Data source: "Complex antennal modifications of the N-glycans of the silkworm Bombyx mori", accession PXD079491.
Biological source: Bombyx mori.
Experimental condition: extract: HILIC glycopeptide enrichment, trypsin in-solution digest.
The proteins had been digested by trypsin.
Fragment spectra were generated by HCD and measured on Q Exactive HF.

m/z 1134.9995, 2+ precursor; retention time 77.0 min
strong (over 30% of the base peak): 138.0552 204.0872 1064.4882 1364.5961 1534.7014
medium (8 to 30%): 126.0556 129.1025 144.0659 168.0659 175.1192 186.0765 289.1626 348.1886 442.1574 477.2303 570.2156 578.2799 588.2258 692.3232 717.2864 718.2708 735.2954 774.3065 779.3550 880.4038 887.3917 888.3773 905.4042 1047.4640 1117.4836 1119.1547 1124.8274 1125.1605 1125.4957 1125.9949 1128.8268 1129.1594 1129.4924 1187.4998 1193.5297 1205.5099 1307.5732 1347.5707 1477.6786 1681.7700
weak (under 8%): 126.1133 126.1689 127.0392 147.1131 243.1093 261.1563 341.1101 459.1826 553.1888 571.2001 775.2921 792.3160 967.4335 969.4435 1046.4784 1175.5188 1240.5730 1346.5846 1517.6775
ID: ETDNQFGIGNEPSTSNTESNK, probability 99%
Mods: none
Calculated monoisotopic mass: 2267.9778 Da
Explained intensity: 70%
Measured neutral mass: 2267.984 Da
Order not fixed by the main ion series: E1-Q5
Interpreted peaks: 1064.4882 [y10], 1364.5961 [y13], 1534.7014 [y15], 1125.9949 [precursor-H2O++], 1681.7700 [y16], 779.3550 [y7], 570.2156 [b5-H2O], 1193.5297 [y11], 905.4042 [b8], 1205.5099 [b11], 348.1886 [y3], 888.3773 [b8-NH3], 588.2258 [b5], 717.2864 [b6-H2O], 1477.6786 [y14], 1047.4640 [y10-NH3], 1307.5732 [y12], 880.4038 [y8], 1347.5707 [y13-NH3], 692.3232 [y6], 735.2954 [b6], 129.1025 [y1-H2O], 442.1574 [b4-H2O], 718.2708 [b6-NH3], 578.2799 [y5], 1187.4998 [b11-H2O], 774.3065 [b7-H2O], 887.3917 [b8-H2O], 477.2303 [y4], 571.2001 [b5-NH3], 775.2921 [b7-NH3], 1046.4784 [y10-H2O], 261.1563 [y2], 1517.6775 [y15-NH3], 459.1826 [internal TDNQ], 1175.5188 [y11-H2O], 967.4335 [y9], 1346.5846 [y13-H2O], 147.1131 [y1], 792.3160 [b7], 243.1093 [internal NQ]